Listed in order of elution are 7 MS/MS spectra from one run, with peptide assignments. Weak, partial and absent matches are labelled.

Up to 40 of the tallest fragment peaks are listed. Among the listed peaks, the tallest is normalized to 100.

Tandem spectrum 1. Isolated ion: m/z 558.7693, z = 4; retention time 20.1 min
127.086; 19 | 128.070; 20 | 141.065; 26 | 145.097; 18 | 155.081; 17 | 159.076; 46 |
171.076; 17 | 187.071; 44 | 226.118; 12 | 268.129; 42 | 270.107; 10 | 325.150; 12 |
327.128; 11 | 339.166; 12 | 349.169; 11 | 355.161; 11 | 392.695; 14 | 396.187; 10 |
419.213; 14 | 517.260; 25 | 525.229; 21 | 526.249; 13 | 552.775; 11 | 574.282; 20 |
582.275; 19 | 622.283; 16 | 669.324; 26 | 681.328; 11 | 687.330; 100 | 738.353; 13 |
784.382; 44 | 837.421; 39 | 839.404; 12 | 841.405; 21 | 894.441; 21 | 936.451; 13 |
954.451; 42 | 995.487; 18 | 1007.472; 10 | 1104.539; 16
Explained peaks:
127.086  GP-CO internal
155.081  GP internal
159.076  a2
171.076  P[+15.9949]G internal
187.071  b2
226.118  GPA internal
268.129  GPP[+15.9949] internal
270.107  b3-H2O
325.150  GPP[+15.9949]G internal
327.128  b4-H2O
355.161  P[+15.9949]GP[+15.9949]A internal
392.695  y8^2
517.260  y5
574.282  y6
582.275  b13-H2O^2
669.324  y7-H2O
687.330  y7
784.382  y8
839.404  b9
841.405  y9
954.451  y10
Likeliest peptide: GETGPAGRP[+15.9949]GEVGPP[+15.9949]GPP[+15.9949]GP[+15.9949]AGEK (30%); or anything else (70%)

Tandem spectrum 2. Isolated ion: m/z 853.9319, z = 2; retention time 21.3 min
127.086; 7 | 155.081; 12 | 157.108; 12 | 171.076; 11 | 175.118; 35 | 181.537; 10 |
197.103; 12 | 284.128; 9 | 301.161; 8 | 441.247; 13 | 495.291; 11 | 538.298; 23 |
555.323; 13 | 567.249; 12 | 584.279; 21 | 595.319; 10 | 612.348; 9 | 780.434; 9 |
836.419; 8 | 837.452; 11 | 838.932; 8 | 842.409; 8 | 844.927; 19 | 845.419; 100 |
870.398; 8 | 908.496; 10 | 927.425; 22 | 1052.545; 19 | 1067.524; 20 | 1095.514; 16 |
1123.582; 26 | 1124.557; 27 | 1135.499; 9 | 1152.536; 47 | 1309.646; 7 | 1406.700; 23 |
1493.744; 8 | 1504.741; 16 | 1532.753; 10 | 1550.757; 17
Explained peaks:
127.086  PG-CO internal
155.081  PG internal
157.108  y1-H2O
171.076  P[+15.9949]G internal
175.118  y1
197.103  b2-NH3
301.161  b3
441.247  y4-NH3
538.298  y5-NH3
555.323  y5
567.249  b6-NH3
584.279  b6
595.319  y6-NH3
612.348  y6
780.434  y8
837.452  y9
842.409  a10
844.927  p-H2O^2
845.419  p-NH3^2
870.398  b10
908.496  y10
927.425  b11
1052.545  y12
1067.524  a13
1095.514  b13
1123.582  y13
1152.536  b14
1309.646  y15
1406.700  y16
1504.741  a18
1532.753  b18
1550.757  y18
Likeliest peptide: RGSPGEAGSAGPAGPP[+15.9949]GLR (75%); or anything else (25%)

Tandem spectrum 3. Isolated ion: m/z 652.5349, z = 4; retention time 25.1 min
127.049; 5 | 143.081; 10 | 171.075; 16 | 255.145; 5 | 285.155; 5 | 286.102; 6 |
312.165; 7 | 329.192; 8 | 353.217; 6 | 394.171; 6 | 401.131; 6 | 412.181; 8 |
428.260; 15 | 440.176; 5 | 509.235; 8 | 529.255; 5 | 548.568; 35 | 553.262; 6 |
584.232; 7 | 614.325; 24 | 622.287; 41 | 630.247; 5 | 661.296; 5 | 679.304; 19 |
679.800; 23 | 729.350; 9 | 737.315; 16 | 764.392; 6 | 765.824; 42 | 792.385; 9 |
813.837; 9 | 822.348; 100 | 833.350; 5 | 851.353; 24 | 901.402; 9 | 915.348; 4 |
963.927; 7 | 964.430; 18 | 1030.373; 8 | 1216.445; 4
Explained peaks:
143.081  P[+15.9949]G-CO internal
171.075  P[+15.9949]G internal
255.145  y2-NH3
286.102  b3
312.165  y3-NH3
329.192  y3
401.131  P[+15.9949]GDD internal
412.181  a5
428.260  y4
440.176  b5
509.235  P[+15.9949]GPSGP internal
529.255  y10^2
548.568  y16^3
584.232  b7
614.325  y6
622.287  y12^2
679.800  y13^2
729.350  y7
737.315  y14^2
765.824  y15^2
813.837  y16-NH3^2
822.348  y16^2
833.350  b10-H2O
851.353  b10
901.402  y9
963.927  y19^2
964.430  b11
Likeliest peptide: GDP[+15.9949]GPSGPP[+15.9949]GIP[+15.9949]GDDGERGDDGEVGPR (70%); or anything else (30%)

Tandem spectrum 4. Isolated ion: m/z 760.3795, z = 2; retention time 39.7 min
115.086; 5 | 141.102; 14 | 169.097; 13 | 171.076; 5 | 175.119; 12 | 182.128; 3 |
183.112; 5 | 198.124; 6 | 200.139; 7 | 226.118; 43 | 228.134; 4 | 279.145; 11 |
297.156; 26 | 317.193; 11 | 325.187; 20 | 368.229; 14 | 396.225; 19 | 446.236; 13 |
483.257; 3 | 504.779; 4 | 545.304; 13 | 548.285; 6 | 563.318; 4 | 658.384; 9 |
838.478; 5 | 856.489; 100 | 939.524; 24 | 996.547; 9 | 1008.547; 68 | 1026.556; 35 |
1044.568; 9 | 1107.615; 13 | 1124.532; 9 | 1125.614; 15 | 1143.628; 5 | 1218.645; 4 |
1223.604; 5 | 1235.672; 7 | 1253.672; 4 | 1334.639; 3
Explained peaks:
141.102  a2
169.097  b2
175.119  y1
198.124  PQ-CO internal
200.139  QV-CO internal
226.118  PQ internal
228.134  QV internal
279.145  b3-H2O
297.156  b3
317.193  y3
325.187  PQV internal
368.229  a4
396.225  b4
446.236  y4
483.257  b5
545.304  y5
563.318  y11-H3PO4^2
658.384  y6
838.478  y8-H2O
856.489  y8
939.524  y9-H3PO4
1026.556  y10-H3PO4
1124.532  y10
1125.614  y11-H3PO4
1223.604  y11
1253.672  y12-H3PO4
1334.639  y12-NH3
Likeliest peptide: APQVST[+79.9663]PTLVEAAR (98%)

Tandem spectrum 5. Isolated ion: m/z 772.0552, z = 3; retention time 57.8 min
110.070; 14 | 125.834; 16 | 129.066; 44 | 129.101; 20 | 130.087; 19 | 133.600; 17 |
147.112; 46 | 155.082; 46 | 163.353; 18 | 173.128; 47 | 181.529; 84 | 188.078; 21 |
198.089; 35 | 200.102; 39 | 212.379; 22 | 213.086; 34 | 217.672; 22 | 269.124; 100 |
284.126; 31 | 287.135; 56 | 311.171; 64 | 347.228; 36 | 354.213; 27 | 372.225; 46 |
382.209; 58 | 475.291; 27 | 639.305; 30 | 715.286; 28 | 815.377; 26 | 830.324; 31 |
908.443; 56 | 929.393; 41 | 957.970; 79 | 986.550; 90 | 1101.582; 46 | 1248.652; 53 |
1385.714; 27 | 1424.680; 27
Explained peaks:
110.070  imm(H)
129.066  b2
129.101  y1-H2O
130.087  y1-NH3
147.112  y1
200.102  b3
213.086  DP internal
269.124  b4-H2O
287.135  b4
347.228  y3
382.209  b5-H2O
475.291  y4
908.443  y16^2
957.970  y17^2
986.550  y9
1101.582  y10
1248.652  y11
1385.714  y12
Likeliest peptide: AGASIVGVNC[+57.0215]HFDPS[+27.9949]VSLQTVK (45%); or AGASIVGVNC[+57.0215]HFDPSVS[+27.9949]LQTVK (45%); or anything else (10%)
Same sequence; the site is what is uncertain.

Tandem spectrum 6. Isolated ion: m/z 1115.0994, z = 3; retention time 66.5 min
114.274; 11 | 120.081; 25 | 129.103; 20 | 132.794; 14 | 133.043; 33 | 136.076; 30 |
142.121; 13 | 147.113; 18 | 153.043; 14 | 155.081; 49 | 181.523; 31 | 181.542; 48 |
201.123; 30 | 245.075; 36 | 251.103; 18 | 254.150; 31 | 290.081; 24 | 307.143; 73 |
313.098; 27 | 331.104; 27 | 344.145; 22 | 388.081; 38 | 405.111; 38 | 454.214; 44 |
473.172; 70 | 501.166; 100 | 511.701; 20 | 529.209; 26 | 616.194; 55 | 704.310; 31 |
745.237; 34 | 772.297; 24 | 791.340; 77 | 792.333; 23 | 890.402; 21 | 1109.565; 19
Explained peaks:
120.081  imm(F)
129.103  y1-H2O
133.043  imm(C(cam))
136.076  imm(Y)
147.113  y1
155.081  PG internal
201.123  TV internal
245.075  ED internal
251.103  SY internal
254.150  PGV internal
290.081  EC[+57.0215] internal
307.143  y2
344.145  y5-NH3^2
388.081  b3
405.111  DEC[+57.0215] internal
454.214  y3
473.172  a4
501.166  b4
529.209  PGVC[+57.0215]D internal
616.194  b5
704.310  y5
745.237  b6
791.340  y6
890.402  y7
Likeliest peptide: C[+39.9949]EDIDEC[+57.0215]STIPGVC[+57.0215]DGGEC[+57.0215]TNTVSSYFC[+57.0215]K (40%); or anything else (60%)

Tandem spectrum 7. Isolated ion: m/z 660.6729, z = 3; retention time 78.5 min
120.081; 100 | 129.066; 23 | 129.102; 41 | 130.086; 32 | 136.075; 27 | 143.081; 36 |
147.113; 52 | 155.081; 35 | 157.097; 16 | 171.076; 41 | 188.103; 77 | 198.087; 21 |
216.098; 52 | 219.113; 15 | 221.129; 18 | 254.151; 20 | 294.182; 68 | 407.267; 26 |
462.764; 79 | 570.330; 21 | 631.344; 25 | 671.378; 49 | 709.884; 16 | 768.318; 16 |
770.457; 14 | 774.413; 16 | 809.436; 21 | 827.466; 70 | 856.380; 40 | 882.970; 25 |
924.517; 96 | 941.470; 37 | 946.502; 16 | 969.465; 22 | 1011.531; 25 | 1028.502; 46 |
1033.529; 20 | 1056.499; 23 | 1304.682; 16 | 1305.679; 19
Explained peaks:
120.081  imm(F)
129.102  y1-H2O
130.086  y1-NH3
136.075  imm(Y)
147.113  y1
155.081  PG internal
157.097  GV internal
188.103  a2
198.087  b2-H2O
216.098  b2
219.113  FA internal
254.151  PGV internal
294.182  y2
407.267  y3
462.764  y8^2
570.330  y4
631.344  PGVTYL internal
671.378  y5
770.457  y6
809.436  y15^2
827.466  y7
856.380  b8
882.970  y16^2
924.517  y8
941.470  a9
969.465  b9
1028.502  a10
1056.499  b10
Likeliest peptide: NTFAEITGLSPGVTYLFK and a sodium ion in place of a proton (+21.982 Da), position not fixed by the fragments (90%)

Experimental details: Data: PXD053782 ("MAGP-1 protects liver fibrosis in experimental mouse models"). The sample under study is from Mus musculus. Liver decellularized with NaCl then SDS and acetone wash; reduced, alkylated, PNGase F deglycosylated, digested with Lys-C and trypsin, C18 desalted; nanoLC on C18 column, Orbitrap Eclipse with FAIMS, label-free DDA with HCD. Protein digestion was performed with trypsin. Frag. method: HCD.